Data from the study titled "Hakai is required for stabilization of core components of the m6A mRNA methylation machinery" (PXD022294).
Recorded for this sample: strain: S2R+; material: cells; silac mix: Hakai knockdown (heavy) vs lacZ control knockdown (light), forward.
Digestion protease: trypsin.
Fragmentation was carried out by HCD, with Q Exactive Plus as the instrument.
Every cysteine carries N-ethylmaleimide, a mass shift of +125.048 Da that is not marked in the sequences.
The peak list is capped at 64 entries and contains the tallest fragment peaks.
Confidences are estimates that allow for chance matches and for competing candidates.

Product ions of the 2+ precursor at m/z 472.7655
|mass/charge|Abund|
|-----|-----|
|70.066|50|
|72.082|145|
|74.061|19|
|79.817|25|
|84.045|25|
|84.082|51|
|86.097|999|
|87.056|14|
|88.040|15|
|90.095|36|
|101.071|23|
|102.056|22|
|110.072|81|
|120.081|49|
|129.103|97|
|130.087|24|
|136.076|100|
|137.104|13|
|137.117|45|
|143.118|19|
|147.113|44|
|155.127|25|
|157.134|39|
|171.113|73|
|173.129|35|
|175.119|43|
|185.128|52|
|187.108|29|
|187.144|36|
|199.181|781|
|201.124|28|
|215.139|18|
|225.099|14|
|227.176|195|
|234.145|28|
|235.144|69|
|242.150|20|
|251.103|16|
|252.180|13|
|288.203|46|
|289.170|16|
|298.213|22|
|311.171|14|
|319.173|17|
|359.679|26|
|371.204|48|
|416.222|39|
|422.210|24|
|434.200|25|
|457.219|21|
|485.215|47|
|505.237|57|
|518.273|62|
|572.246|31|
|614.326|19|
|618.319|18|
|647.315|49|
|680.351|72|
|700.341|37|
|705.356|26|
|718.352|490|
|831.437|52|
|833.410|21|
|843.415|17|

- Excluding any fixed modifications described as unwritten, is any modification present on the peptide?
  No, there is none to report.

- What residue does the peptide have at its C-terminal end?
  Lysine, symbol K.

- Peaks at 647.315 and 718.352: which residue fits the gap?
  The spacing of 71.037 matches alanine (A), whose residue mass is 71.037.

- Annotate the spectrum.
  {"y1 +K": 147.113, "y2 +S": 234.145, "y3 +H": 371.204, "y4 +F": 518.273, "y5 +E": 647.315, "y6 +A": 718.352, "y6++": 359.679, "y7 +I": 831.437, "y7++": 416.222, "b2 +LI": 227.176, "b3 +A": 298.213, "y1-H2O": 129.103, "y1-NH3": 130.087, "y6-H2O": 700.341, "a2": 199.181, "int(IA-CO)": 157.134, "int(IA)": 185.128, "int(HS)": 225.099, "int(AEFH)": 485.215, "E-H2O immonium": 84.045, "K-NH3 immonium": 84.082, "L/I immonium": 86.097, "E immonium": 102.056, "H immonium": 110.072, "F immonium": 120.081}

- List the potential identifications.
  LIAEFHSK, near certain, 99%

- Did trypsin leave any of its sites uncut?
  Zero missed sites.

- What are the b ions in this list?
  b2 and b3.

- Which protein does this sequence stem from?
  Trehalase (Treh, Q9W2M2), residues 383 to 390 (other genes whose proteins hold it: 1).

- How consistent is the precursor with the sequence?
  The mass error is +3.9 ppm, as the calculated m/z is 472.7636.